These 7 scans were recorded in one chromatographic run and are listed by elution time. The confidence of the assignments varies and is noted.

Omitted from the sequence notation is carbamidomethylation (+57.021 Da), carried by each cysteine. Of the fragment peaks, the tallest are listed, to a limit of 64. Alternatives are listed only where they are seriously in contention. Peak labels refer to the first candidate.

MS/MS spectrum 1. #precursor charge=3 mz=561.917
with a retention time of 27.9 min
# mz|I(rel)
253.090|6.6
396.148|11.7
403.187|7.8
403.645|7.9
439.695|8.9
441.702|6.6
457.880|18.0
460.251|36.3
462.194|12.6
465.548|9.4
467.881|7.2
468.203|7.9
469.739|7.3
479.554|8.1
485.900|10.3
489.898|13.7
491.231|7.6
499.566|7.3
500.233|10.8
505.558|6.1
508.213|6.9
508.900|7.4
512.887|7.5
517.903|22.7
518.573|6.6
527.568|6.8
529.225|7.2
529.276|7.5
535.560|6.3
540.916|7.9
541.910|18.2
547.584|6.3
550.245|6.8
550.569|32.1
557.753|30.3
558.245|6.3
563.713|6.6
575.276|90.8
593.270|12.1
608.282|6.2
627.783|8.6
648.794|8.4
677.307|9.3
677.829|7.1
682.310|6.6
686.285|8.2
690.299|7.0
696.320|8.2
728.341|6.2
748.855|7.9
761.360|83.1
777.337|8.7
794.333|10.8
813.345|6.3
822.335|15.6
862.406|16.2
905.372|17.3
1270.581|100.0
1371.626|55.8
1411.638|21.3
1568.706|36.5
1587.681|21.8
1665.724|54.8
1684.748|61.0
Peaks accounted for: 460.251 = y4; 491.231 = y8(2+); 677.307 = y12(2+); 1568.706 = y14; 822.335 = b8-H2O; 462.194 = b9-H2O(2+)
Peptide: DNTTGVDHTWN(-17.03)GVER - 0.30

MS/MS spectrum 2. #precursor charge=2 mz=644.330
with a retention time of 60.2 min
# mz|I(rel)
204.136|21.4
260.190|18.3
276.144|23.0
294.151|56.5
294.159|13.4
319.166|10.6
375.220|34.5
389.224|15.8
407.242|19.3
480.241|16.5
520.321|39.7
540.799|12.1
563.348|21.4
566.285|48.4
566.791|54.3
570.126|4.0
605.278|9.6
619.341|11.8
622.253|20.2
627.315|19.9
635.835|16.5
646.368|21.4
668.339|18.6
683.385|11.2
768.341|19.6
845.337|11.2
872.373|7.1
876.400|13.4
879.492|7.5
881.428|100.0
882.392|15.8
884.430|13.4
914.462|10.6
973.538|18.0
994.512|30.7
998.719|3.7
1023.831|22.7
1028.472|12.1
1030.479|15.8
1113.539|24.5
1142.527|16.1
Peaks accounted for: 375.220 = y3; 605.278 = y5; 768.341 = y6; 881.428 = y7; 994.512 = y8; 566.285 = y9(2+); 294.159 = b3; 407.242 = b4; 520.321 = b5; 683.385 = b6; 1028.472 = b9; 1113.539 = y9-H2O; 276.144 = b3-H2O; 389.224 = b4-H2O; 566.791 = y9(2+) isotope
Peptide: GVHLIYDDDIK - 0.80 / GVHIIYDDDIK - 0.15
I/L variants: identical fragment masses.

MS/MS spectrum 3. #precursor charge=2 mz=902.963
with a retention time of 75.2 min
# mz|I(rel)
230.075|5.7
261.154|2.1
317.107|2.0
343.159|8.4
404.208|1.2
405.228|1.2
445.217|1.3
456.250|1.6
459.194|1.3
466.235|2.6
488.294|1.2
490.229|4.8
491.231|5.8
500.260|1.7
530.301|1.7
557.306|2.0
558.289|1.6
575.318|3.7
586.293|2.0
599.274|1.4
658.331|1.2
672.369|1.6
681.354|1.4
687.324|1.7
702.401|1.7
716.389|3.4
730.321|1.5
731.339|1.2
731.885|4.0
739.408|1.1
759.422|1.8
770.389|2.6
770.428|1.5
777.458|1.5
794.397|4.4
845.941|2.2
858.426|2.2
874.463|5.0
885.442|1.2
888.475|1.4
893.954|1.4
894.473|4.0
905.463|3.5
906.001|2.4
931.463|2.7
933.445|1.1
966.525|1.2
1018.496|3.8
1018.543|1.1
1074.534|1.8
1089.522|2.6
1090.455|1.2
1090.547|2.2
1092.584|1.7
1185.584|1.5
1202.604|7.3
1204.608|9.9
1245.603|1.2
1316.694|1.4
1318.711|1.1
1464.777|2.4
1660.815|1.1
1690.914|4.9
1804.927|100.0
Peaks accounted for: 404.208 = y4; 794.397 = y7; 931.463 = y8; 466.235 = y8(2+); 1018.496 = y9; 1089.522 = y10; 1202.604 = y11; 731.885 = y13(2+); 1690.914 = y15; 845.941 = y15(2+); 230.075 = b2; 343.159 = b3; 490.229 = b4; 716.389 = b6; 874.463 = b8; 1185.584 = y11-NH3; 586.293 = b5-NH3; 893.954 = precursor-H2O(2+); 1804.927 = precursor; 459.194 = int ASHY
Peptide: NN(+0.98)LFLLASHYNIDAAK - 0.80 / N(+0.98)NLFLLASHYNIDAAK - 0.15
These differ only in where the modification sits.

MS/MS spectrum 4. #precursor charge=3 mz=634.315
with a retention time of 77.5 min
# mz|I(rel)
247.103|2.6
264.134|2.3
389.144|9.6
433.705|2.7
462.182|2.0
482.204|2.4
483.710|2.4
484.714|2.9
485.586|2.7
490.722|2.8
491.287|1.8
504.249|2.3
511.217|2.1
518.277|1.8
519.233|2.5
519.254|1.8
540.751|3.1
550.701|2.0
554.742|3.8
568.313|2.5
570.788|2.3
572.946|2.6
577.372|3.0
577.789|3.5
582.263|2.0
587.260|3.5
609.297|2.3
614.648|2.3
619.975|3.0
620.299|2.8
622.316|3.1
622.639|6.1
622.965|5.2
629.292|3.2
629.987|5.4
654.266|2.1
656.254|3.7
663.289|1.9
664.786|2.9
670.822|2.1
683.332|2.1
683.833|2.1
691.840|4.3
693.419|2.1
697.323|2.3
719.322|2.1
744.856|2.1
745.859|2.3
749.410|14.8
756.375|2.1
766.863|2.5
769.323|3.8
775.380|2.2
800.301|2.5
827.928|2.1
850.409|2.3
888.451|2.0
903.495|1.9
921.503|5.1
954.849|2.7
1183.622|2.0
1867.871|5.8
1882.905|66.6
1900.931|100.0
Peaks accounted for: 577.372 = y5; 749.410 = y7; 921.503 = y9; 518.277 = y10(2+); 691.840 = y13(2+); 519.254 = b4; 656.254 = b5; 903.495 = y9-H2O; 683.332 = y13-NH3(2+); 389.144 = b3-NH3; 264.134 = a2; 1900.931 = precursor; 683.833 = y13-NH3(2+) isotope
Peptide: QYNLDLPNTAGDILFGK, carrying a sodium ion in place of a proton (+21.982 Da) at an undetermined site - 0.40

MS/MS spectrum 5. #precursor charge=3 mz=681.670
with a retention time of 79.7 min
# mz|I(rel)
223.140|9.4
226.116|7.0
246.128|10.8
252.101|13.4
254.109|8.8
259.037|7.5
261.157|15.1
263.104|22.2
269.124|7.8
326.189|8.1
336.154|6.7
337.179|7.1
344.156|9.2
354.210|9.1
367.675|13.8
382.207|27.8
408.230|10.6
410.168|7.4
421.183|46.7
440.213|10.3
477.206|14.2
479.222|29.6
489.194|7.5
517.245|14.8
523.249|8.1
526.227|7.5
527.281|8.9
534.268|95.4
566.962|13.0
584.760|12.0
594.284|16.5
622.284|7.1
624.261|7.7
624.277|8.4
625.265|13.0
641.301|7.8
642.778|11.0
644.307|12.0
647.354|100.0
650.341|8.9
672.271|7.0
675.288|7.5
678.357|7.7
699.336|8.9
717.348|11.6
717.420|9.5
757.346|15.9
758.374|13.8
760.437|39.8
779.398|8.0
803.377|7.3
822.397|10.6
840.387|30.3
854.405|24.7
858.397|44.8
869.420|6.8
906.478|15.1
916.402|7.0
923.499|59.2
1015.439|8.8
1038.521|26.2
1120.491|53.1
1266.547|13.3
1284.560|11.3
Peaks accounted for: 261.157 = y2; 421.183 = y3; 534.268 = y4; 647.354 = y5; 760.437 = y6; 923.499 = y7; 1038.521 = y8; 269.124 = b4; 382.207 = b5; 594.284 = b7; 757.346 = b8; 858.397 = b9; 1120.491 = b11; 517.245 = y4-NH3; 906.478 = y7-NH3; 822.397 = y13-H2O(2+); 479.222 = b6-H2O; 840.387 = b9-H2O; 354.210 = a5; 263.104 = int FD; 624.261 = int PYTFD
Peptide: GGT(-18.01)ALDPYTFDYLLLCNK - 0.50 / GGTALD(-18.01)PYTFDYLLLCNK - 0.30
These differ only in where the modification sits.

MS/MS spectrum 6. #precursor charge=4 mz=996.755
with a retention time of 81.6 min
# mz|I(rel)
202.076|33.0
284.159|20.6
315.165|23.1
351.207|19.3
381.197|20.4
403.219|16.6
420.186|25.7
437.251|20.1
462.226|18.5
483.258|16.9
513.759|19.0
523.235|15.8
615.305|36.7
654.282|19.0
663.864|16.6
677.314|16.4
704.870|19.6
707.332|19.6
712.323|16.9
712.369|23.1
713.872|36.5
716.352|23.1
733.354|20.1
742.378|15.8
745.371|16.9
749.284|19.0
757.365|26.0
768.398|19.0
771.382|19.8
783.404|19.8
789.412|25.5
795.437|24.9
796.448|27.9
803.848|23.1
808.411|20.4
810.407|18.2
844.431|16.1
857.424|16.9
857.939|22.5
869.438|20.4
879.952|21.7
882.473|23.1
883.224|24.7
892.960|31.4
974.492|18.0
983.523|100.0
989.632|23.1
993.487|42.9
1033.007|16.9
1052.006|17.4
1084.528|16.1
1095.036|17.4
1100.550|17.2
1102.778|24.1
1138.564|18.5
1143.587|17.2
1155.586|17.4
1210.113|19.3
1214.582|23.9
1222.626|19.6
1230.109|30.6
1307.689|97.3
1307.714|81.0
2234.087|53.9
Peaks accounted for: 351.207 = y3; 795.437 = y7; 882.473 = y8; 983.523 = y9; 1307.689 = y12; 783.404 = y15(2+); 403.219 = b4; 713.872 = b14(2+); 771.382 = b15(2+); 1210.113 = b23(2+); 483.258 = y9-H2O(2+); 810.407 = y16-NH3(2+); 284.159 = b3-H2O; 704.870 = b14-H2O(2+); 1230.109 = b24-NH3(2+)
Peptide: TTVTN(+0.98)FGLAHVANVDPFYNTALAGSNPNLTSPLSFGFK - 0.15 / TTVTNFGLAHVAN(+0.98)VDPFYNTALAGSNPNLTSPLSFGFK - 0.15 / TTVTNFGLAHVANVDPFYNTALAGSNPNLTSPLSFGFK selected as M+1 - 0.10 / TTVTNFGLAHVANVDPFYN(+0.98)TALAGSNPNLTSPLSFGFK - 0.10

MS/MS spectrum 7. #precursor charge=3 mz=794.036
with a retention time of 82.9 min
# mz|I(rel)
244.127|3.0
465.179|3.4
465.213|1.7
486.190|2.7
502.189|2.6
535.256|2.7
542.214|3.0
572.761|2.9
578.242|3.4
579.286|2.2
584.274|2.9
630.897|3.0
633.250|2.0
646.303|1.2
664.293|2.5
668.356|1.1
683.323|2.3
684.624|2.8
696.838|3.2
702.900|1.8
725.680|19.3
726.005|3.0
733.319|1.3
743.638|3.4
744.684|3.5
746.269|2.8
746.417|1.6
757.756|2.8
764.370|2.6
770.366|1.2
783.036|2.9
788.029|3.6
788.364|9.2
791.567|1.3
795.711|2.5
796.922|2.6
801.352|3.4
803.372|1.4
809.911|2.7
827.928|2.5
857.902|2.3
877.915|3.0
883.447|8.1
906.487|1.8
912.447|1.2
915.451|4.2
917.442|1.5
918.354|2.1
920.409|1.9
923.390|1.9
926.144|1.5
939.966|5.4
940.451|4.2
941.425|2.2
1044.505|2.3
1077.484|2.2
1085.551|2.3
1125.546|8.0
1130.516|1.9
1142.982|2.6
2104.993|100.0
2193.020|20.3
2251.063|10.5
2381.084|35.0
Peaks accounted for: 244.127 = y2; 535.256 = y5; 664.293 = y6; 801.352 = y7; 939.966 = y17(2+); 2104.993 = y19; 502.189 = b5; 1044.505 = y19-NH3(2+); 746.269 = b7-H2O; 788.029 = precursor-H2O(3+); 788.364 = precursor-NH3(3+)
Peptide: MGSPEDFGNFITAVIHEGSFD(-18.01)K - 0.20 / MGSPEDFGNFITAVIHEGS(-18.01)FDK - 0.10
These differ only in where the modification sits.

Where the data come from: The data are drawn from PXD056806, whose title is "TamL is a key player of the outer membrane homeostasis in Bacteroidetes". The material is from Flavobacterium johnsoniae. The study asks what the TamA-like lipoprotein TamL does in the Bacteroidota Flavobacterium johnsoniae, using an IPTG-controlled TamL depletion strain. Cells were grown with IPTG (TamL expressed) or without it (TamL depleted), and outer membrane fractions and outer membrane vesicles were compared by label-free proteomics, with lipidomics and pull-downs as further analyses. The sample: medium: CYE medium. Cleaved with trypsin. MS used: timsTOF Pro.